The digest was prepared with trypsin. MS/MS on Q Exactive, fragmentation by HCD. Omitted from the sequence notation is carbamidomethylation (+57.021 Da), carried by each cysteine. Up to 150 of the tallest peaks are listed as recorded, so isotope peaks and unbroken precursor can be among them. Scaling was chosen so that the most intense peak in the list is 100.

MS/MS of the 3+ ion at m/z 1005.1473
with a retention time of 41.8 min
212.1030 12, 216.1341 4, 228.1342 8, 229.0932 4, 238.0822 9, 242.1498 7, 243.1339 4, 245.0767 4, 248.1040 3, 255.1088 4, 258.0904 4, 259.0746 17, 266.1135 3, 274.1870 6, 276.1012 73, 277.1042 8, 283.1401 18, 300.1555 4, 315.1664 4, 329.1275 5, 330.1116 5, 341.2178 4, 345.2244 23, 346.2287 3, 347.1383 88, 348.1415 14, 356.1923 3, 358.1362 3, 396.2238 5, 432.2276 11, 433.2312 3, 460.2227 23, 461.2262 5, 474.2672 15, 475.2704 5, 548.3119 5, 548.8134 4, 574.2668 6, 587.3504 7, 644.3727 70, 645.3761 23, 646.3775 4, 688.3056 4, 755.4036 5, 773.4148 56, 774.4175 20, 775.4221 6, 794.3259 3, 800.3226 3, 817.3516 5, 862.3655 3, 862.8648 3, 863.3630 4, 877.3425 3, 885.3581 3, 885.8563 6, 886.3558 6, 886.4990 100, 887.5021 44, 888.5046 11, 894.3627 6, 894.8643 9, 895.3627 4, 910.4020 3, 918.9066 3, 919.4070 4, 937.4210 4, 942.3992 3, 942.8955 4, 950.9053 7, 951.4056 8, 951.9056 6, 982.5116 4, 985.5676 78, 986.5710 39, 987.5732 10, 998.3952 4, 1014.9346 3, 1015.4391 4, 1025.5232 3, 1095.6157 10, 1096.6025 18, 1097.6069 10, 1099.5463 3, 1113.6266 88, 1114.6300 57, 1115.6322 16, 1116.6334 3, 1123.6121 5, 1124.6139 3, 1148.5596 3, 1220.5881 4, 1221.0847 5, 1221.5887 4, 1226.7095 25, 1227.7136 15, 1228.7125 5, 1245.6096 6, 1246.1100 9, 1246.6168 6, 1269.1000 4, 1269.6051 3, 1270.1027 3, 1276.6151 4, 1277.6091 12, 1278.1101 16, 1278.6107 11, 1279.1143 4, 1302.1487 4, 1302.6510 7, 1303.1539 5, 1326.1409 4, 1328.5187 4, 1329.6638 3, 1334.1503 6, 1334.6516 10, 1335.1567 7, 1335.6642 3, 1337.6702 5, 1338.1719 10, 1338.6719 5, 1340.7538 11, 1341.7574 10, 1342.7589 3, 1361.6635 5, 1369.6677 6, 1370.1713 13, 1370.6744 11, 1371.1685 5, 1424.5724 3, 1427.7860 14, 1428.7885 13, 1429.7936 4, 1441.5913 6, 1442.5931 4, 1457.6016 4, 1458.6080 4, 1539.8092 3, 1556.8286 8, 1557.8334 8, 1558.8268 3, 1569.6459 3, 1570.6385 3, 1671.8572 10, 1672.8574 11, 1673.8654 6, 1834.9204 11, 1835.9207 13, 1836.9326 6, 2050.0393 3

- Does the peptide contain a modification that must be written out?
  Modified: yes (oxidation on M1 and oxidation on M8).

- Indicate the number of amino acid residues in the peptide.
  Number of residues: 26.

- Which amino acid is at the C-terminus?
  R (arginine).

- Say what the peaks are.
  b2-CH4SO+ = 212.10, int SK = 216.13, int IN = 228.13, int NN = 229.09, int IQ = 242.15, int LE = 243.13, int DE = 245.08, a2+ = 248.10, b2-H2O+ = 258.09, b2-NH3+ = 259.07, y2+ = 274.19, b2+ = 276.10, b2+ iso1 = 277.10, b3-CH4SO+ = 283.14, int LEG = 300.16, int SNI = 315.17, b3-H2O+ = 329.13, b3-NH3+ = 330.11, int IQV = 341.22, y3+ = 345.22, y3+ iso1 = 346.23, b3+ = 347.14, b3+ iso1 = 348.14, int NIQ = 356.19, int NNE = 358.14, b4-CH4SO+ = 396.22, a4+ = 432.23, a4+ iso1 = 433.23, b4+ = 460.22, b4+ iso1 = 461.23, y4+ = 474.27, y4+ iso1 = 475.27, y10-H2O++ = 548.31, y10-H2O++ iso1 = 548.81, b5+ = 574.27, y5+ = 587.35, y6+ = 644.37, y6+ iso1 = 645.38, y6+ iso2 = 646.38, b6+ = 688.31, y7-H2O+ = 755.40, y7+ = 773.41, y7+ iso1 = 774.42, y7+ iso2 = 775.42, b7-NH3+ = 800.32, b7+ = 817.35, b15-H2O++ = 885.36, b15-NH3++ = 885.86, b15-NH3++ iso1 = 886.36, y8+ = 886.50, y8+ iso1 = 887.50, y8+ iso2 = 888.50, b15++ = 894.36, b15++ iso1 = 894.86, b15++ iso2 = 895.36, b16-NH3++ = 942.40, b16-NH3++ iso1 = 942.90, b16++ = 950.91, b16++ iso1 = 951.41, b16++ iso2 = 951.91, y9+ = 985.57, y9+ iso1 = 986.57, y9+ iso2 = 987.57, b17++ = 1014.93, b17++ iso1 = 1015.44, y18++ = 1025.52, y10-H2O+ = 1095.62, y10-NH3+ = 1096.60, y10-NH3+ iso1 = 1097.61, y10+ = 1113.63, y10+ iso1 = 1114.63, y10+ iso2 = 1115.63, y10+ iso3 = 1116.63, y21++ = 1220.59, y21++ iso1 = 1221.08, y21++ iso2 = 1221.59, y11+ = 1226.71, y11+ iso1 = 1227.71, y11+ iso2 = 1228.71, y22-CH4SO++ = 1245.61, y22-CH4SO++ iso1 = 1246.11, y22-CH4SO++ iso2 = 1246.62, y22-NH3++ = 1269.10, y22-NH3++ iso1 = 1269.61, y22-NH3++ iso2 = 1270.10, y22++ = 1277.61, y22++ iso1 = 1278.11, y22++ iso2 = 1278.61, y22++ iso3 = 1279.11, y23-CH4SO++ = 1302.15, y23-CH4SO++ iso1 = 1302.65, y23-CH4SO++ iso2 = 1303.15, y23++ = 1334.15, y23++ iso1 = 1334.65, y23++ iso2 = 1335.16, y23++ iso3 = 1335.66, y24-CH4SO++ = 1337.67, y24-CH4SO++ iso1 = 1338.17, y24-CH4SO++ iso2 = 1338.67, y12+ = 1340.75, y12+ iso1 = 1341.76, y12+ iso2 = 1342.76, y24++ = 1369.67, y24++ iso1 = 1370.17, y24++ iso2 = 1370.67, y24++ iso3 = 1371.17, y13+ = 1427.79, y13+ iso1 = 1428.79, y13+ iso2 = 1429.79, b12+ = 1457.60, b12+ iso1 = 1458.61, y14-NH3+ = 1539.81, y14+ = 1556.83, y14+ iso1 = 1557.83, y14+ iso2 = 1558.83, y15+ = 1671.86, y15+ iso1 = 1672.86, y15+ iso2 = 1673.87, y16+ = 1834.92, y16+ iso1 = 1835.92, y16+ iso2 = 1836.93, y18+ = 2050.04

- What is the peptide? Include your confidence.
  M[Oxidation]QAINNEM[Oxidation]SKYDESNIQVLEGLEAVR
Posterior probability: 99%

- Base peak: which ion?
  Ion: y8+. m/z: 886.4990. Corresponds to the last 8 residues (LEGLEAVR), charge 1+.